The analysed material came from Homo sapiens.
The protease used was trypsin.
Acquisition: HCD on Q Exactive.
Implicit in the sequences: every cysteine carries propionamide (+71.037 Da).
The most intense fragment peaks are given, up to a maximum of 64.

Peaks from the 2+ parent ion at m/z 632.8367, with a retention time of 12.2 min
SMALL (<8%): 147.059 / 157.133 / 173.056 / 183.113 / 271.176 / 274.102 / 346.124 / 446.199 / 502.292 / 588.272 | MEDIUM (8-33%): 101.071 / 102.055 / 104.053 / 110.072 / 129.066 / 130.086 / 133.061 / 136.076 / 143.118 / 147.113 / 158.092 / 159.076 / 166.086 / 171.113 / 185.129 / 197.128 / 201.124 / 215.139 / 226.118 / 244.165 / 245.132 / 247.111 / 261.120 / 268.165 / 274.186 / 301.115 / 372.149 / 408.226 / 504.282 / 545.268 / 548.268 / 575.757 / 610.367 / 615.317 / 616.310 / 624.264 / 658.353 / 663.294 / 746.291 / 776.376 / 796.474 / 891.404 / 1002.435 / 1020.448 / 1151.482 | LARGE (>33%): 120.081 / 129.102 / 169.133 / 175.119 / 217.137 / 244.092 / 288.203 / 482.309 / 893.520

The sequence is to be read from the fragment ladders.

The precursor ion (m/z 632.8367, charge 2+) has a neutral mass of 1263.659 Da.

y ions: C-terminus first, starting mass water plus a proton (19.018):
y1 175.119: +156.101 = R
y2 288.203: +113.084 = L/I
y4 482.309: +194.106 = possibly P + P
y5 610.367: +128.058 = Q
y7 796.474: +186.107 = perhaps S + V (order unknown)
y8 893.520: +97.046 = P
From the final y ion to the full peptide (MH+): 371.15 = a stretch of undetermined residues

b ladder, starting at 1.007 for a proton, read from the N-terminus:
b 129.066: +128.059 = perhaps Q, or A + G (order unknown)
b 244.092: +115.026 = D
b 372.149: +128.057 = Q

Together the steps give [gap 128.059]DQP[gap 186.107]Q[gap 194.106]LR, with each open stretch written as its mass. L = Leu or Ile.

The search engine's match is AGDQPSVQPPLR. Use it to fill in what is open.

128.059 Da is AG, whose residues add up to 128.059.
186.107 Da is SV, whose residues add up to 186.100.
194.106 Da is PP, whose residues add up to 194.106.
The peptide's calculated mass is 1263.657 Da.

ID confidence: very strong, 99%
Interpreted peaks: a2 (101.07), b2 (129.07), y1-NH3 (158.09), y1 (175.12), b3 (244.09), y2-NH3 (271.18), y2 (288.20), internal GDQ (301.12), b4 (372.15), y4 (482.31), y9-H2O++ (502.29), y5 (610.37), y7 (796.47), y8 (893.52)